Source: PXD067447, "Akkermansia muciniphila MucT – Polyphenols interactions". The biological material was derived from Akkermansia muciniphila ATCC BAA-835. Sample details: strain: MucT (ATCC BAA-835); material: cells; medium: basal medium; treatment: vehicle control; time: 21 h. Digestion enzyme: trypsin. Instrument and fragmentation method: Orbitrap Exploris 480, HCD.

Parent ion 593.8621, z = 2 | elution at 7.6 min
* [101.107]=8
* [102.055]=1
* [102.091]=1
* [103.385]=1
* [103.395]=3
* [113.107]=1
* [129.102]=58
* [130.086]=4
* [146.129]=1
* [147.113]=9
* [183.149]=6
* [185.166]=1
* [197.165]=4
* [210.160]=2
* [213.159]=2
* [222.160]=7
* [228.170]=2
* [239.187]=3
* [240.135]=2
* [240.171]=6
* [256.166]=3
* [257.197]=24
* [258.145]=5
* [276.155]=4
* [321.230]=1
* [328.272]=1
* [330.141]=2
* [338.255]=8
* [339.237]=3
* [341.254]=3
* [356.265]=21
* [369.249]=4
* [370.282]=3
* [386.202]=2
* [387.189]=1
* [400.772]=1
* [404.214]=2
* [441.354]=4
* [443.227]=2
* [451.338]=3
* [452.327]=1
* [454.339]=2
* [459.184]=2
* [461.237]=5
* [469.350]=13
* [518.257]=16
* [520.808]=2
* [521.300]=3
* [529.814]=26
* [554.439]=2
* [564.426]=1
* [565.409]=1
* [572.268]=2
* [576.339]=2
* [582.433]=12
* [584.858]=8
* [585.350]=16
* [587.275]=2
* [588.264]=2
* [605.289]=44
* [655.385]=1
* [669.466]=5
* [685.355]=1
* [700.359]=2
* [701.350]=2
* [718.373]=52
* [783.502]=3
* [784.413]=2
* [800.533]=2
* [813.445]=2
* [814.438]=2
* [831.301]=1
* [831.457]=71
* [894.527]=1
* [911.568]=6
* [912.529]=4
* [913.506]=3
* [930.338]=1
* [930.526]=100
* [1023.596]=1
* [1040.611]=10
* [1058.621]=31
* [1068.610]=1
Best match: KKVILSGGQEK
Match confidence: 99%
Modified residues: none
Calculated mass: 1185.7081 Da
Mass error: +1.3 ppm
Matched intensity: 91%
Cleavages seen: 10 of 10
Protein match: Carboxyl transferase (Amuc_0201, B2UM96)
Species: Akkermansia muciniphila
Precursor neutral mass: 1185.710 Da
Order not shown by the fragments: none
Fragment annotation: {"930.526": "y9", "831.457": "y8", "129.102": "y1-H2O", "718.373": "y7", "605.289": "y6", "1058.621": "y10", "529.814": "y10++", "257.197": "b2", "356.265": "b3", "585.350": "parent-NH3++", "518.257": "y5", "469.350": "b4", "582.433": "b5", "1040.611": "b10", "147.113": "y1", "584.858": "parent-H2O++", "101.107": "a1", "338.255": "b3-H2O", "240.171": "b2-NH3", "911.568": "b9", "461.237": "y4", "258.145": "y2-H2O", "669.466": "b6", "276.155": "y2", "441.354": "a4", "130.086": "y1-NH3", "521.300": "y10-NH3++", "913.506": "y9-NH3", "451.338": "b4-H2O", "783.502": "b8", "339.237": "b3-NH3", "341.254": "internal-KVI", "239.187": "b2-H2O", "520.808": "b10++", "814.438": "y8-NH3", "228.170": "internal-KV", "554.439": "a5", "813.445": "y8-H2O", "330.141": "internal-SGGQ", "386.202": "y3-H2O", "700.359": "y7-H2O", "443.227": "y4-H2O", "588.264": "y6-NH3", "454.339": "internal-KVIL", "587.275": "y6-H2O", "213.159": "internal-VI", "701.350": "y7-NH3", "404.214": "y3", "387.189": "y3-NH3", "102.055": "Imm-E", "328.272": "a3", "452.327": "b4-NH3", "185.166": "internal-VI-CO", "564.426": "b5-H2O", "565.409": "b5-NH3"}